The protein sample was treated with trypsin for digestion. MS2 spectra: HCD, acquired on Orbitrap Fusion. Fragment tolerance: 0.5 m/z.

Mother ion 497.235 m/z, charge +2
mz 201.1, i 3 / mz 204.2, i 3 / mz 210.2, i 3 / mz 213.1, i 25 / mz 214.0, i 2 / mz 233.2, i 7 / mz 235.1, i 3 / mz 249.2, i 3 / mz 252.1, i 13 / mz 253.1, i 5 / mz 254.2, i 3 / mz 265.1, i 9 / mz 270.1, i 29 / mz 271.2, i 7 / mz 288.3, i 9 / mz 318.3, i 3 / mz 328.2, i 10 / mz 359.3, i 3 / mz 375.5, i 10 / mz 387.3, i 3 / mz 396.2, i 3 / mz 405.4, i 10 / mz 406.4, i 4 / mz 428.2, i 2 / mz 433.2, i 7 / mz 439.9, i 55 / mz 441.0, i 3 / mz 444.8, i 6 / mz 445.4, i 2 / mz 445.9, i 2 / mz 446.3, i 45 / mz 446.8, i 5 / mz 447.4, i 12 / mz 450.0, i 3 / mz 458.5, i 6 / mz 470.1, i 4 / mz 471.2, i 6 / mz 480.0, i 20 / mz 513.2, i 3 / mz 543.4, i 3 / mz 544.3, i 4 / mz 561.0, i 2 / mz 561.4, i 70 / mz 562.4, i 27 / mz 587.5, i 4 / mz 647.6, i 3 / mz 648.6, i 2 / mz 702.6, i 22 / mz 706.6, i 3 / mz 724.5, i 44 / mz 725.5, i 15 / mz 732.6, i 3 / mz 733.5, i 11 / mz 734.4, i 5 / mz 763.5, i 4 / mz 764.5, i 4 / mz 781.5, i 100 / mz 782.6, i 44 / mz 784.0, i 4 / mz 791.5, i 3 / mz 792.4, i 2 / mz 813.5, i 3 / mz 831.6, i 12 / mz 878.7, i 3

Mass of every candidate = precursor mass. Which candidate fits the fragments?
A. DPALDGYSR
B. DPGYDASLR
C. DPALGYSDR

(B)
b and y ions matched in the spectrum: 5 for A, 12 for B and 4 for C.

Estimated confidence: firm, 99%
Assigned peaks:
288.3 → y(2)
375.5 → y(3)
446.3 → y(4)
561.4 → y(5)
724.5 → y(6)
781.5 → y(7)
439.9 → y(8) 2+
213.1 → b(2)
270.1 → b(3)
433.2 → b(4)
428.2 → y(4)-H2O
543.4 → y(5)-H2O
764.5 → y(7)-NH3
252.1 → b(3)-H2O
562.4 → y(5) isotope
725.5 → y(6) isotope
782.6 → y(7) isotope